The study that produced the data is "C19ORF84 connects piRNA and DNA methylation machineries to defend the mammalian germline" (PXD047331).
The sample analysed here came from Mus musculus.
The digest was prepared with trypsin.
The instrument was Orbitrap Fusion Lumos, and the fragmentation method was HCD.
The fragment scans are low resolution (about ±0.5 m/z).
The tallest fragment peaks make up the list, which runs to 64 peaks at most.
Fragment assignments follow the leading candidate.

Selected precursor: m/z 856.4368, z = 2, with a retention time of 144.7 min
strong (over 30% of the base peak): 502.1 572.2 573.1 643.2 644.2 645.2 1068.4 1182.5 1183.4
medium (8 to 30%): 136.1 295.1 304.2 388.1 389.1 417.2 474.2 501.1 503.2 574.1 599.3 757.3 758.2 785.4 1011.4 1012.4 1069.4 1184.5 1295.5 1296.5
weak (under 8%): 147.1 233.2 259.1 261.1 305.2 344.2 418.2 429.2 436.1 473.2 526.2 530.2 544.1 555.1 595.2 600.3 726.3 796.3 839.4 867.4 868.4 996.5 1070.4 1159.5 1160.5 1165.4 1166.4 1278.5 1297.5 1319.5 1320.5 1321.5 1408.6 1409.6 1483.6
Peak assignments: 136.1 -> Imm-Y; 304.2 -> b3; 389.1 -> a4; 417.2 -> b4; 436.1 -> y3; 530.2 -> b5; 599.3 -> y4; 600.3 -> y4 13C; 644.2 -> b6; 645.2 -> b6 13C; 785.4 -> y5; 1011.4 -> y7; 1012.4 -> y7 13C; 1068.4 -> y8; 1069.4 -> y8 13C; 1165.4 -> y9-NH3; 1166.4 -> y9-NH3 13C; 1182.5 -> y9; 1183.4 -> y9 13C; 1278.5 -> y10-NH3; 1295.5 -> y10; 1296.5 -> y10 13C; 1408.6 -> y11
Match: GVFLLNGPEWYFNR
Match confidence: almost certain, 99%
Mods: none
Elemental formula: C83H114N20O20
Explained intensity: 51%
Bond coverage: 8 of 13
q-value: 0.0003
Precursor neutral mass: 1710.859 Da
Residues the ladder does not order: G1-F3, P8-E9, F12-R14